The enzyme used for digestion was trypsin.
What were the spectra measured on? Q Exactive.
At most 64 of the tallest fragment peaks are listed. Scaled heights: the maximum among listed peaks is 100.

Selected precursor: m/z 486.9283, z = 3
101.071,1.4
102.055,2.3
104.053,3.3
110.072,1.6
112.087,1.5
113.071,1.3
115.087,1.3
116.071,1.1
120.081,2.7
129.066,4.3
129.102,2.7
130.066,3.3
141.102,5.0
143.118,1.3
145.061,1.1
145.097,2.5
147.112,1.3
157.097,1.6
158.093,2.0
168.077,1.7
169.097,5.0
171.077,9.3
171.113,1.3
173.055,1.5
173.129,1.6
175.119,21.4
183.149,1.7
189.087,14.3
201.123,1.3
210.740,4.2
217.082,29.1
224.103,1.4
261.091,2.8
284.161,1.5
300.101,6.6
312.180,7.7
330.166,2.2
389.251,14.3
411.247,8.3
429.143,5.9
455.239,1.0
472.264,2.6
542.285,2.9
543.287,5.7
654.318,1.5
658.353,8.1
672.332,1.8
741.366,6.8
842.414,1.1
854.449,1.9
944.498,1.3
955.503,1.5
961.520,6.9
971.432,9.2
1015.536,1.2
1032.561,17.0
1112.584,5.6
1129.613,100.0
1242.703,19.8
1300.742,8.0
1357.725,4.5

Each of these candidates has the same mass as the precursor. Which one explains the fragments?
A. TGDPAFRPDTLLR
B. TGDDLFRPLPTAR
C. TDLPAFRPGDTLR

C, peptide TDLPAFRPGDTLR. Series b and y, matched ions: 3 for A, 4 for B and 11 for C.

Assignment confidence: 0.99
Marked peaks: 112.087 (Imm-R-NH3) | 120.081 (Imm-F) | 141.102 (internal-PA-CO) | 145.061 (internal-GD-CO) | 158.093 (y1-NH3) | 169.097 (internal-PA) | 173.055 (internal-GD) | 175.119 (y1) | 189.087 (a2) | 217.082 (b2) | 330.166 (b3) | 389.251 (y3) | 472.264 (y8-H2O++) | 543.287 (y5-H2O) | 658.353 (y6) | 944.498 (y8-NH3) | 955.503 (b9) | 961.520 (y8) | 1015.536 (y9-NH3) | 1032.561 (y9) | 1112.584 (y10-NH3) | 1129.613 (y10) | 1242.703 (y11) | 1357.725 (y12)